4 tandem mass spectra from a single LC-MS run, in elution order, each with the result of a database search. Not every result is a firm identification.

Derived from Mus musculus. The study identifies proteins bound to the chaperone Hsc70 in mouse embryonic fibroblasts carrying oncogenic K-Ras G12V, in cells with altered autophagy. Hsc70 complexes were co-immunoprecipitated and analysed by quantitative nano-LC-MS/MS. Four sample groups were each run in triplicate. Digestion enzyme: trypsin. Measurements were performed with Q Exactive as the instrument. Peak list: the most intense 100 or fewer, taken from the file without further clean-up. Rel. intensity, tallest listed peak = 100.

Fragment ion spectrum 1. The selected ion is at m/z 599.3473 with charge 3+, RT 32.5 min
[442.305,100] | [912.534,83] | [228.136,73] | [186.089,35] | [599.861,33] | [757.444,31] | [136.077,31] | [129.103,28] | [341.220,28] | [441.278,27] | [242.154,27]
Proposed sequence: LNLQNKQSLTVDPVVK
Reliability: 0.90
Runners-up: none
Matched intensity: 52%
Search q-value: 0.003
Source protein: Heat shock 70 kDa protein 4 (Hspa4, Q61316)
Position in protein: 750-765
Residues the ladder does not order: L1-N2, Q4-L9, T10-D12, P13-K16
Interpreted peaks: 442.305 -> y4; 228.136 -> b2; 757.444 -> y7; 129.103 -> y1-H2O; 341.220 -> b3

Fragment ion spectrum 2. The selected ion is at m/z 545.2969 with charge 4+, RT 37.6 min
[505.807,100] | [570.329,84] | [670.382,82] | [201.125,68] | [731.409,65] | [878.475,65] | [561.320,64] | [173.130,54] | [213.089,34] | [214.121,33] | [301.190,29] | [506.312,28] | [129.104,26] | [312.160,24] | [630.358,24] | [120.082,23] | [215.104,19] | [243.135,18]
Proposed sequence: VDIEAPDVSIEGPEGKLKGPK
Reliability: 0.90
Runners-up: none
Matched intensity: 75%
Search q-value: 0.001
Source protein: AHNAK nucleoprotein (Ahnak, E9Q616)
Position in protein: 1413-1433
Residues the ladder does not order: V1-D2, I3-V8, S9-I10, G12-K18, G19-K21
Interpreted peaks: 505.807 -> y10²⁺; 570.329 -> y11²⁺; 670.382 -> y13²⁺; 201.125 -> SI internal; 561.320 -> y11-H2O²⁺; 173.130 -> SI-CO internal; 213.089 -> PD internal; 301.190 -> y3; 506.312 -> y10²⁺ 13C; 129.104 -> y1-H2O; 312.160 -> PDV internal; 215.104 -> b2; 243.135 -> IE internal

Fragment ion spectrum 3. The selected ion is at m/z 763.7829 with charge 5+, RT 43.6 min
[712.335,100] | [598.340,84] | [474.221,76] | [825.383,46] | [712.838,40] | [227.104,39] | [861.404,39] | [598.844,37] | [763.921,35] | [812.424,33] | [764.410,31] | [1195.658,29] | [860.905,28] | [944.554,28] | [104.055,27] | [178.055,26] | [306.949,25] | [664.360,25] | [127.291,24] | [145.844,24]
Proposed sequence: SGRAQVHVSEEGGEPEAMLQVLGPKPALPEGTEDTAK
Reliability: 0.60
Runners-up: none
Interpreted peaks: 712.335 -> b14²⁺; 474.221 -> y9²⁺; 825.383 -> b16²⁺; 712.838 -> b14²⁺ 13C; 227.104 -> EP internal; 861.404 -> b17²⁺ 13C; 860.905 -> b17²⁺; 104.055 -> imm M

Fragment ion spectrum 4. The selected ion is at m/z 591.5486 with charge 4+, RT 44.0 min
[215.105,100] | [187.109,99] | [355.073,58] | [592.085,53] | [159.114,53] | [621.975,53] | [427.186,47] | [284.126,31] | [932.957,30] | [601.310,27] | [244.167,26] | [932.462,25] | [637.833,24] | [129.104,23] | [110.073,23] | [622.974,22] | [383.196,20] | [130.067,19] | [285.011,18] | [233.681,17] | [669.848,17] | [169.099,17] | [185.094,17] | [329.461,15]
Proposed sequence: VDVSVPDVDVHGPDWNLKM[+15.9949]PK
Reliability: 0.85
Runners-up: none
Matched intensity: 59%
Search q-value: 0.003
Source protein: AHNAK nucleoprotein (Ahnak, E9Q616)
Position in protein: 979-999
Residues the ladder does not order: V1-D2, V3-V5, P6-V10, G12-M19, P20-K21
Interpreted peaks: 215.105 -> b2; 187.109 -> a2; 621.975 -> y16³⁺; 427.186 -> PDVD internal; 932.957 -> y16²⁺ 13C; 601.310 -> y10²⁺; 244.167 -> y2; 932.462 -> y16²⁺; 129.104 -> y1-H2O; 110.073 -> imm H; 383.196 -> b4-H2O; 669.848 -> y11²⁺